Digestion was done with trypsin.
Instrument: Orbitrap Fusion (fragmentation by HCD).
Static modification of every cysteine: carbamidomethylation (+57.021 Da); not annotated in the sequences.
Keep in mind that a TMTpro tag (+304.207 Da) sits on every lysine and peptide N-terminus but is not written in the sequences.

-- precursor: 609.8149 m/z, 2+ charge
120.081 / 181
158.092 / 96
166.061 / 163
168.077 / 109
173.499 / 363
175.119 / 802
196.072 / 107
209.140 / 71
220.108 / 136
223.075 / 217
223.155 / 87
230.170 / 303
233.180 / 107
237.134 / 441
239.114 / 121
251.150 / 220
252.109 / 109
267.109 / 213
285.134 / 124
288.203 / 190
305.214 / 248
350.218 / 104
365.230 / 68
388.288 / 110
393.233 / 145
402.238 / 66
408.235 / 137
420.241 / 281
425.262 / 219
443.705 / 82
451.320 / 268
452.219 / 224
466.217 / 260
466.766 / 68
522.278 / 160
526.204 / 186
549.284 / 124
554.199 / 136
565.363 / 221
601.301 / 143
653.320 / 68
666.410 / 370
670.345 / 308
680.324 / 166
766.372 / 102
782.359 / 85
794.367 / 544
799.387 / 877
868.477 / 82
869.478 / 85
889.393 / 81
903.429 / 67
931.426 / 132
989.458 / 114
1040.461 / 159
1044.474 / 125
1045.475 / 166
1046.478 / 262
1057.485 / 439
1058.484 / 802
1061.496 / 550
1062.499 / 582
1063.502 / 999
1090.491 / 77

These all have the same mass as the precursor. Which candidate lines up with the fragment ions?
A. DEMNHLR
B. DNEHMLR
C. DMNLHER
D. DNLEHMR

Answer: A (DEMNHLR). Tally of matched b and y ions: 11 for A, 6 for B, 3 for C and 3 for D.

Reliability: 99%
Fragment assignments:
y1-17: 158.092
y1: 175.119
y2: 288.203
whole tag: 305.214
y3-17: 408.235
b1: 420.241
y3: 425.262
b5(2+): 466.217
y4-17: 522.278
b2: 549.284
prec-17(2+): 601.301
y5-17: 653.320
y5: 670.345
b3: 680.324
a4: 766.372
y6-17: 782.359
b4: 794.367
y6: 799.387
a5: 903.429
b5: 931.426